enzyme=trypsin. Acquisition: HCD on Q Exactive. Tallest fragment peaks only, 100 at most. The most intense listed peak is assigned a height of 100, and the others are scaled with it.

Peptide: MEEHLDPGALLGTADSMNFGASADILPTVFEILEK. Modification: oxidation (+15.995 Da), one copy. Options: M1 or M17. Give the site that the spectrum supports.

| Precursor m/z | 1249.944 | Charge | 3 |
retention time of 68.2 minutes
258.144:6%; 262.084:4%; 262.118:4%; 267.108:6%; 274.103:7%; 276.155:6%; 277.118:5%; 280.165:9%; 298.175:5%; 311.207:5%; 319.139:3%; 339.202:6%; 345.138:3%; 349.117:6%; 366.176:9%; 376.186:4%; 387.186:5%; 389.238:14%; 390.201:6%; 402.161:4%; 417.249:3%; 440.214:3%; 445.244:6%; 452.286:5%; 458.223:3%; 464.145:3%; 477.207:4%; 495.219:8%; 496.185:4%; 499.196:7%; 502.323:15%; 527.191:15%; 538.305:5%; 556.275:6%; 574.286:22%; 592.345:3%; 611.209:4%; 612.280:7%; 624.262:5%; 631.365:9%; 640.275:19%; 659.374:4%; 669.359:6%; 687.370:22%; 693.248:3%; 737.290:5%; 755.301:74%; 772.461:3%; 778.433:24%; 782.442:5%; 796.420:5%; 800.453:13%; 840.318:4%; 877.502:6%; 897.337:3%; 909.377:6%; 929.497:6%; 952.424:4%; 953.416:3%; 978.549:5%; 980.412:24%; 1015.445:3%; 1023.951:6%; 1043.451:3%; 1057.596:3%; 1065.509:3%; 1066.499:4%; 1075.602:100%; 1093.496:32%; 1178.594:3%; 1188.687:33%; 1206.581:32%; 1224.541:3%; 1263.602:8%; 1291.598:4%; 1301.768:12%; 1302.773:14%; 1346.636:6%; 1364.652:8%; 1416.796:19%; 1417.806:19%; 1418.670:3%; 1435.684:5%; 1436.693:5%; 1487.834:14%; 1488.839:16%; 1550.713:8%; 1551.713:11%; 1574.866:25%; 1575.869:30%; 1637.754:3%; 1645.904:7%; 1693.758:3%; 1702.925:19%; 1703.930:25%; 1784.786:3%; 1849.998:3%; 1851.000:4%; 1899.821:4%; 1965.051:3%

It sits on M17: MEEHLDPGALLGTADSM[Oxidation]NFGASADILPTVFEILEK. Judged by b6 at 755.301, b10 at 1093.496 and b11 at 1206.581, the fit is to M17 and not to M1.

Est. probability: 99%
Interpreted peaks: y2-18 = 258.144; M[Oxidation]N internal = 262.084; NF internal = 262.118; EH internal = 267.108; ADS internal = 274.103; y2 = 276.155; FE internal = 277.118; PTV-18 internal = 280.165; PTV internal = 298.175; NFG internal = 319.139; PGAL internal = 339.202; GTAD internal = 345.138; SM[Oxidation]N internal = 349.117; HLD internal = 366.176; VFE internal = 376.186; SADI internal = 387.186; y3 = 389.238; FEI internal = 390.201; PTVF internal = 445.244; PGALL internal = 452.286; DSM[Oxidation]N internal = 464.145; EHLD internal = 495.219; SM[Oxidation]NF internal = 496.185; a4 = 499.196; y4 = 502.323; b4 = 527.191; y9^2+ = 538.305; PTVFE internal = 574.286; a5 = 612.280; y5 = 631.365; b5 = 640.275; PTVFEI internal = 687.370; b6-18 = 737.290; b6 = 755.301; y6 = 778.433; y7 = 877.502; b8 = 909.377; a9 = 952.424; y8 = 978.549; b9 = 980.412; b20-17^2+ = 1043.451; y9-18 = 1057.596; a10 = 1065.509; y9 = 1075.602; b10 = 1093.496; a11 = 1178.594; y10 = 1188.687; b11 = 1206.581; b12 = 1263.602; y11 = 1301.768; y11 13C = 1302.773; b13-18 = 1346.636; b13 = 1364.652; y12 = 1416.796; y12 13C = 1417.806; b14 = 1435.684; b14 13C = 1436.693; y13 = 1487.834; y13 13C = 1488.839; b15 = 1550.713; b15 13C = 1551.713; y14 = 1574.866; y14 13C = 1575.869; b16 = 1637.754; y15 = 1645.904; y16 = 1702.925; y16 13C = 1703.930; b17 = 1784.786; y17 = 1849.998; y17 13C = 1851.000